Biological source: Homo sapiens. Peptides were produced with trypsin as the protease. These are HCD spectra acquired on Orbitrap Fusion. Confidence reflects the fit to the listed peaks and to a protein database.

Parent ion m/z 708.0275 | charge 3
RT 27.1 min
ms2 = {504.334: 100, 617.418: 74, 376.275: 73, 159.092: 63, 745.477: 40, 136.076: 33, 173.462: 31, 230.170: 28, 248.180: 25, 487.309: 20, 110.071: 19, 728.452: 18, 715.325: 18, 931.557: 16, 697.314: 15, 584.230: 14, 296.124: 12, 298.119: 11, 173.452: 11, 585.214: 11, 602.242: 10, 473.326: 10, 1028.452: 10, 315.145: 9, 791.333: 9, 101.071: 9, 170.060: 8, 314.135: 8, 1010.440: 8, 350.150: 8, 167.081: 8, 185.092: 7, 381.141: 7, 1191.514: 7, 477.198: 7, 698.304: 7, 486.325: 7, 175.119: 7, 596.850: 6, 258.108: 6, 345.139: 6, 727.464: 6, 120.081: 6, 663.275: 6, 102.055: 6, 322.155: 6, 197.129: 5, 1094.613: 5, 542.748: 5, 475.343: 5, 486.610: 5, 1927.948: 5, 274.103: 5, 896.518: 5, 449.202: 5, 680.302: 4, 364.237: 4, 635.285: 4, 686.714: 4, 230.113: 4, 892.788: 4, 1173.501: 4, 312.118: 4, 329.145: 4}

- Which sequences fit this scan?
  QEASADLPSEYWQIQK(tmt), probability 99%

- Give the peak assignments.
  101.071 -> a1, 102.055 -> imm(E), 136.076 -> imm(Y), 159.092 -> imm(W), 167.081 -> internal-PS-H2O, 185.092 -> internal-PS, 230.113 -> a2, 230.170 -> tag ion, 258.108 -> b2, 274.103 -> internal-SAD, 296.124 -> internal-PSE-H2O, 312.118 -> b3-NH3, 314.135 -> internal-PSE, 315.145 -> internal-WQ, 322.155 -> internal-YW-CO, 329.145 -> b3, 345.139 -> internal-ASAD, 350.150 -> internal-YW, 376.275 -> y1, 477.198 -> internal-PSEY, 486.325 -> y2-H2O, 487.309 -> y2-NH3, 504.334 -> y2, 584.230 -> b6-H2O, 585.214 -> b6-NH3, 602.242 -> b6, 617.418 -> y3, 663.275 -> internal-PSEYW, 697.314 -> b7-H2O, 698.304 -> b7-NH3, 715.325 -> b7, 727.464 -> y4-H2O, 728.452 -> y4-NH3, 745.477 -> y4, 791.333 -> internal-PSEYWQ, 931.557 -> y5, 1010.440 -> b10-H2O, 1028.452 -> b10, 1094.613 -> y6, 1173.501 -> b11-H2O, 1191.514 -> b11

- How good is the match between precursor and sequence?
  That is an error of +1.2 ppm, since the calculated m/z is 708.0267.

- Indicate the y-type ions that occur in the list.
  y1, y2, y3, y4, y5 and y6.

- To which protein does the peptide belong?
  Outer dynein arm-docking complex subunit 2 (ODAD2, Q5T2S8), residues 441 to 456.